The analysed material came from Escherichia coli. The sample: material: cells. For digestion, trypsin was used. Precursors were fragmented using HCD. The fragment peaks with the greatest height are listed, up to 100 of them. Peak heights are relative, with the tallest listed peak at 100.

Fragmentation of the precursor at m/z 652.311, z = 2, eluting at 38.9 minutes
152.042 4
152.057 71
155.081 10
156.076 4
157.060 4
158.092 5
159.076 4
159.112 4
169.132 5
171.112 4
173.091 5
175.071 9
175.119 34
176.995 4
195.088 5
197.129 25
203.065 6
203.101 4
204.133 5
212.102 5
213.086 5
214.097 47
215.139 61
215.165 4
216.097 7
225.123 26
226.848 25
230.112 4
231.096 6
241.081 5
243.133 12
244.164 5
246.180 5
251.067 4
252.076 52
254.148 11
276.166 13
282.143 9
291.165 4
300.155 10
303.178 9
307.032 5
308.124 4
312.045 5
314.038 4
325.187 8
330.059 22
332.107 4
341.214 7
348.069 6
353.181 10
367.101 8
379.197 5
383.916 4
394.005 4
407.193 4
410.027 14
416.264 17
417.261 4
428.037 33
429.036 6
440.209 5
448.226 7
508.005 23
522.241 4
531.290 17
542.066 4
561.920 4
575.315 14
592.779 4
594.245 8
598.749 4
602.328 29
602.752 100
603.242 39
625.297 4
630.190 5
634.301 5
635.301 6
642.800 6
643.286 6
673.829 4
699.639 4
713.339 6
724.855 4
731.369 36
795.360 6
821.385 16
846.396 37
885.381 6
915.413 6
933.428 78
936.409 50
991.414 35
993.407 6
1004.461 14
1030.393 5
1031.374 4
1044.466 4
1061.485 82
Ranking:
1) ELGASDEADLQR 99%
Mods: none | Theoretical neutral mass: 1302.6052 Da | Matched intensity: 36% | Bonds covered: 10 of 11 | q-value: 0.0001 | Residues the ladder does not order: E1-L2
Fragment ions: 1061.485 (y10), 933.428 (y8), 215.139 (a2), 846.396 (y7), 731.369 (y6), 175.119 (y1), 602.328 (y5), 225.123 (b2-18), 416.264 (y3), 531.290 (y4), 1004.461 (y9), 243.133 (b2), 300.155 (b3), 353.181 (b4-18), 303.178 (y2), 282.143 (b3-18), 216.097 (internal-GAS), 915.413 (y8-18), 158.092 (y1-17), 1044.466 (y10-17), 332.107 (internal-SDE), 522.241 (y10-18^2)